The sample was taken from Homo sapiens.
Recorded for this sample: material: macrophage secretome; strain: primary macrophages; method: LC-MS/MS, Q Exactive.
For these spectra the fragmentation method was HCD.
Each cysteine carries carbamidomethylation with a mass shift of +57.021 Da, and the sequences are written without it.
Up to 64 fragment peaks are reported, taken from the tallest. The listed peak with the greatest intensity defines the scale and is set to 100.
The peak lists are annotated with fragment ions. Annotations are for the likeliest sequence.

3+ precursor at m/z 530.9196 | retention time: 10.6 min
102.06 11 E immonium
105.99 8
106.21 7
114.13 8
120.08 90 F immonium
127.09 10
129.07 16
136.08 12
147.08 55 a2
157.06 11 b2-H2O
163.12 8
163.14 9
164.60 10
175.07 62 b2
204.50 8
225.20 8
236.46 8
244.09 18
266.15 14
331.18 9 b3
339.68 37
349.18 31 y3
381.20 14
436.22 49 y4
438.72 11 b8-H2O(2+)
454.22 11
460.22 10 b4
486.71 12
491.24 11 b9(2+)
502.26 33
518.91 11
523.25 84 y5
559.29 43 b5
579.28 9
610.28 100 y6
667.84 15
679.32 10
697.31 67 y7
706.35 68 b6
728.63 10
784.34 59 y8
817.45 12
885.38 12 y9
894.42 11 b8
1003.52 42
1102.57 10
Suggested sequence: SSREVFTSSSSSSSR, 99%
Modifications: none | Chemical formula: C62H103N21O28 | Monoisotopic mass: 1589.7281 Da | Protein: Keratin, type I cytoskeletal 16 (KRT16, P08779) | Residues the ladder does not order: S13-R15